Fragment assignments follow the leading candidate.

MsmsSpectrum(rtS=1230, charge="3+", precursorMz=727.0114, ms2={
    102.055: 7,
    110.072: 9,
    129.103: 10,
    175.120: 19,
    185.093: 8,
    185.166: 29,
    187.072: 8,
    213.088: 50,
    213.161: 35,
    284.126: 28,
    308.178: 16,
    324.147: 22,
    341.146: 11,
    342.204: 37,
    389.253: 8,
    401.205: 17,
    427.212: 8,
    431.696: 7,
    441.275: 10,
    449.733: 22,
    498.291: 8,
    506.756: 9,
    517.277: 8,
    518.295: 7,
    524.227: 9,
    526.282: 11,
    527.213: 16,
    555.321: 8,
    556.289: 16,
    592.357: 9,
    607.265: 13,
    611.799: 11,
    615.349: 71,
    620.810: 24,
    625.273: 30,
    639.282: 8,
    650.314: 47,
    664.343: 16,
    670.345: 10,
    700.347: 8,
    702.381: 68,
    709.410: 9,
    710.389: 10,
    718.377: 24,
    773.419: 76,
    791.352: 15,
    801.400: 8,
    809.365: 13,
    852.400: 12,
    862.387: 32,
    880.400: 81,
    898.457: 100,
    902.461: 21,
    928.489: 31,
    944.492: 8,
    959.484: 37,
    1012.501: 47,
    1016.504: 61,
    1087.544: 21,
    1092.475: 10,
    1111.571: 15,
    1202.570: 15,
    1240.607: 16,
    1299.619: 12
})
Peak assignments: 880.400 [b_8], 773.419 [y_7], 615.349 [y_5], 702.381 [y_6], 1016.504 [y_10], 213.088 [int PD], 650.314 [y_13++], 959.484 [y_9], 862.387 [b_8-H2O], 625.273 [b_5], 284.126 [int APD], 324.147 [b_2], 1087.544 [y_11], 902.461 [y_8], 175.120 [y_1], 308.178 [y_5++], 527.213 [int PDAGGE], 1202.570 [y_12], 791.352 [b_7-H2O], 809.365 [b_7], 607.265 [b_5-H2O], 852.400 [a_8], 1299.619 [y_13], 341.146 [int PDAG], 1092.475 [b_10], 110.072 [immonium H], 524.227 [b_4], 389.253 [y_3], 187.072 [int DA], 639.282 [b_13++], 185.093 [int PS], 102.055 [immonium E], 431.696 [b_8-H2O++], 518.295 [y_4]
Plausible peptides:
- WHAETPSAPDAGGEASPETLR - 0.99
PTMs: none; Calculated mass: 2177.9978 Da; Precursor mass error: +6.7 ppm; Explained intensity: 60%; Order not fixed by the main ion series: W1-H2, A3-E4, P6-S7, T19-L20
Probable second peptide in the scan: LVEVNPHFEAAAR [z=2] - 213.161 [b_2], 342.204 [b_3], 441.275 [b_4], 517.277 [y_5], 664.343 [y_6], 801.400 [y_7], 898.457 [y_8], 1012.501 [y_9], 1111.571 [y_10], 1240.607 [y_11]

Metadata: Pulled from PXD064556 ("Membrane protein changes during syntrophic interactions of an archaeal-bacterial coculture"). Species listed for the study: Nitratidesulfovibrio vulgaris str. Hildenborough and Methanococcus maripaludis S2. Recorded for this sample: material: whole cells; medium: CCMA medium, anaerobic, 37 °C; time: stationary phase. The sample was digested using trypsin. The spectra come from Orbitrap Exploris 480, and fragmentation was by HCD.